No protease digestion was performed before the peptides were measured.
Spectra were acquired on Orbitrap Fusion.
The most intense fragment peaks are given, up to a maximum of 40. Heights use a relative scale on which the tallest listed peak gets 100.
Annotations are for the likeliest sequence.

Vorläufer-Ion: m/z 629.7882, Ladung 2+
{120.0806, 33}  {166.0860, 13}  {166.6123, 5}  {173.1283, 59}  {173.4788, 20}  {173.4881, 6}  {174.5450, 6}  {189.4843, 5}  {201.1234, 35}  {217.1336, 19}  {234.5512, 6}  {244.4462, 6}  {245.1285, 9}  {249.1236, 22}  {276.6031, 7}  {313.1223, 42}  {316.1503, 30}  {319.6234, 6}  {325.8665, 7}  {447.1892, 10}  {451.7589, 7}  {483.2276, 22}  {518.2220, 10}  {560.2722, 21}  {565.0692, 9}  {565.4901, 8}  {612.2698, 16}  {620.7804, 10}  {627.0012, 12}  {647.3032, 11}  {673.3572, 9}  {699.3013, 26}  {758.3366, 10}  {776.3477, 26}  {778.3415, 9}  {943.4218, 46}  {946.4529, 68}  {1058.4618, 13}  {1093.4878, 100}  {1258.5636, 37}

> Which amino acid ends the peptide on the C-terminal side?
Phenylalanine, written F.

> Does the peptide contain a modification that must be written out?
The answer is yes: oxidation on M10.

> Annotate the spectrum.
166.0860 = y(1) +F; 313.1223 = y(2) +M[+15.9949]; 483.2276 = y(4) +GI; 612.2698 = y(5) +E; 699.3013 = y(6) +S; 943.4218 = y(8) +PF; 201.1234 = b(2) +SL; 316.1503 = b(3) +D; 560.2722 = b(5) +PF; 647.3032 = b(6) +S; 776.3477 = b(7) +E; 946.4529 = b(9) +GI; 1093.4878 = b(10) +M[+15.9949]; 249.1236 = y(2)-CH4SO; 758.3366 = b(7)-H2O; 173.1283 = a(2); 620.7804 = prec-H2O^2; 1258.5636 = prec; 217.1336 = PF-CO internal; 245.1285 = PF internal; 447.1892 = DPFS internal; 518.2220 = PFSEG internal; 120.0806 = immonium F

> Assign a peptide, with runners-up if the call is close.
SLDPFSEGIM[+15.9949]F [firm, 99%]

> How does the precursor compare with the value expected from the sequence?
The calculated m/z is 629.7866, so the error is +2.5 ppm.

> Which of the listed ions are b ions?
b2, b3, b5, b6, b7, b9 and b10.

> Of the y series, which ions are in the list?
y1, y2, y4, y5, y6 and y8.

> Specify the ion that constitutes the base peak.
The annotation at m/z 1093.4878 is b(10), which stands for the first 10 residues (SLDPFSEGIM), charge 1+.